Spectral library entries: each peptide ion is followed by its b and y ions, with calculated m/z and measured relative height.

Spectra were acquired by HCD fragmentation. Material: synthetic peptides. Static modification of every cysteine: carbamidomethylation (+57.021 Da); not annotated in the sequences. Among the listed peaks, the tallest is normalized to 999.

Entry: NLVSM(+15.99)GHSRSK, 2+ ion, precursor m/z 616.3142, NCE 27
147.113 114 y1+
228.134 818 b2+
234.145 79 y2+
327.203 477 b3+
390.246 57 y3+
409.701 23 y7++
414.235 68 b4+
453.217 272 y8++
477.278 159 y4+
499.745 57 b9++
502.751 726 y9++
543.261 136 b10++
559.293 216 y10++
614.337 114 y5+
618.292 34 b6+
671.358 272 y6+
755.350 79 b7+
818.394 136 y7+
905.426 999 y8+
998.484 45 b9+
1004.494 443 y9+

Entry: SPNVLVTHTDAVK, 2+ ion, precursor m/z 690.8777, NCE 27
147.113 200 y1+
185.092 180 b2+
246.181 60 y2+
299.135 320 b3+
317.218 130 y3+
398.203 659 b4+
432.245 50 y4+
492.280 50 y9++
511.287 320 b5+
532.772 30 b10++
533.293 110 y5+
541.814 60 y10++
568.291 110 b11++
598.835 240 y11++
610.356 170 b6+
617.825 30 b12++
647.362 350 y12++
670.352 210 y6+
711.404 40 b7+
771.400 609 y7+
848.462 30 b8+
870.468 699 y8+
949.510 20 b9+
983.552 999 y9+
1064.537 90 b10+
1082.620 190 y10+
1135.574 100 b11+
1196.663 170 y11+
1234.643 150 b12+

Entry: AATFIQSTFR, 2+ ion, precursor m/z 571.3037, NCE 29
143.081 150 b2+
175.119 50 y1+
244.129 230 b3+
322.187 60 y2+
376.208 70 y6++
391.198 80 b4+
423.235 70 y3+
449.743 50 y7++
500.267 70 y8++
504.282 50 b5+
510.267 410 y4+
638.326 999 y5+
751.410 899 y6+
898.478 470 y7+
999.526 250 y8+

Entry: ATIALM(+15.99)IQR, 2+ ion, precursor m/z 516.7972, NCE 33
173.092 220 b2+
175.119 440 y1+
286.176 90 b3+
303.178 220 y2+
338.694 90 y5++
357.213 90 b4+
374.213 60 y6++
416.262 300 y3+
430.755 40 y7++
563.297 390 y4+
676.381 549 y5+
747.418 999 y6+
860.502 280 y7+

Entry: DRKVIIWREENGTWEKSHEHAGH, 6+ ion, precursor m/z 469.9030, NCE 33
141.070 10 y4+++
156.077 999 y1+
200.619 20 b3++
211.101 160 y4++
213.098 400 y2+
250.153 160 b4++
272.135 120 b2+
275.622 40 y5++
284.135 370 y3+
306.695 100 b5++
344.152 110 y6++
363.237 20 b6++
387.668 160 y7++
400.230 430 b3+
406.520 30 y10+++
421.194 200 y4+
440.202 20 y11+++
442.582 40 b10+++
451.715 150 y8++
456.277 20 b7++
459.209 10 y12+++
480.597 30 b11+++
499.299 220 b4+
516.236 120 y9++
550.237 100 y5+
609.276 70 y10++
612.383 100 b5+
635.286 10 y16+++
663.370 50 b10++
687.296 60 y6+
688.311 50 y12++
697.312 50 y17+++
720.391 40 b11++
745.332 20 y13++
748.902 70 b12++
774.328 100 y7+
799.426 30 b13++
874.375 20 y15++
902.423 30 y8+
1031.465 20 y9+

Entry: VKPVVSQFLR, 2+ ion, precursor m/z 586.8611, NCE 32
175.119 50 y1+
228.171 140 b2+
435.271 20 y3+
473.279 460 y8++
537.327 90 y9++
563.330 30 y4+
650.362 180 y5+
749.430 370 y6+
848.499 100 y7+
945.552 999 y8+

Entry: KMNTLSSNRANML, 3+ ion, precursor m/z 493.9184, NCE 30
132.102 390 y1+
263.142 80 y2+
338.178 20 b6++
374.186 20 b3+
475.233 170 b4+
516.766 60 b9++
552.285 70 b10++
588.317 60 b5+
604.324 20 y5+
609.306 999 b11++
674.827 340 b12++
718.366 40 y6+
805.398 80 y7+
892.431 160 y8+

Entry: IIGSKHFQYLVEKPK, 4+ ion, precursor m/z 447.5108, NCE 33
147.113 120 y1+
227.175 170 b2+
244.166 989 y2+
250.166 20 b5++
300.689 80 y5++
372.261 280 y3+
456.259 70 b8++
472.938 10 y11+++
501.303 539 y4+
501.949 30 y12+++
502.792 10 y8++
515.293 100 b13+++
520.956 300 y13+++
537.790 130 b9++
558.651 100 y14+++
576.327 20 y9++
594.332 10 b10++
600.372 999 y5+
644.856 140 y10++
708.904 40 y11++
713.456 380 y6+
752.420 60 y12++
780.930 300 y13++
876.519 260 y7+
911.510 20 b8+
1004.578 40 y8+
1074.573 30 b9+
1151.646 50 y9+
1288.705 20 y10+